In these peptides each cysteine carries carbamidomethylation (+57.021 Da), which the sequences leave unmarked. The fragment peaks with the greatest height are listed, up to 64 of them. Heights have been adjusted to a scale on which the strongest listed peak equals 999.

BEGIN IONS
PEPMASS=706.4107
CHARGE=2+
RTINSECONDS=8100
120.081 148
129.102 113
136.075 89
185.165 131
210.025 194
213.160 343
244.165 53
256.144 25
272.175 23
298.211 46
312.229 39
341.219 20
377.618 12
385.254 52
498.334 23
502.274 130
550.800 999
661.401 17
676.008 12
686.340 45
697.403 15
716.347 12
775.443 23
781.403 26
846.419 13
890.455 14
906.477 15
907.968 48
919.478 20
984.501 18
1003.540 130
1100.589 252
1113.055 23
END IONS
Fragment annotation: 385.254 [y(3)+ +PLR]; 498.334 [y(4)+ +I]; 661.401 [y(5)+ +Y]; 775.443 [y(6)+ +N]; 906.477 [y(7)+ +M]; 1003.540 [y(8)+ +P]; 502.274 [y(8)++]; 1100.589 [y(9)+ +P]; 550.800 [y(9)++]; 213.160 [b(2)+ +VL]; 312.229 [b(3)+ +V]; 185.165 [a(2)+]; 697.403 [precursor-H2O++]; 716.347 [internal-PPMNYI]; 136.075 [imm Y]
Call: VLVPPMNYIPLR
Conf.: 0.99
Alternatives: nothing close
Modifications: none
Elemental formula: C67H110N16O15S
Backbone bonds with an ion: 8 of 11
Protein match: Splicing factor 3B subunit 1 domain-containing protein (sftb-1, G5EEQ8)
Location: 421-432
Species: Caenorhabditis elegans
Neutral mass: 1410.807 Da
Residues whose order the peaks leave open: V1-L2, P10-R12

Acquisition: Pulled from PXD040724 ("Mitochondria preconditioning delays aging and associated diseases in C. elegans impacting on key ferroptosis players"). The sample was prepared from Caenorhabditis elegans. About 4000 worms per sample lysed with a TissueLyser II, in-solution tryptic digestion, micro-SPE clean-up, LC-MS/MS on a Q Exactive. The sample: material: whole worms; extract: tryptic digest of worm lysate. The proteins had been digested by trypsin. Recorded on Q Exactive.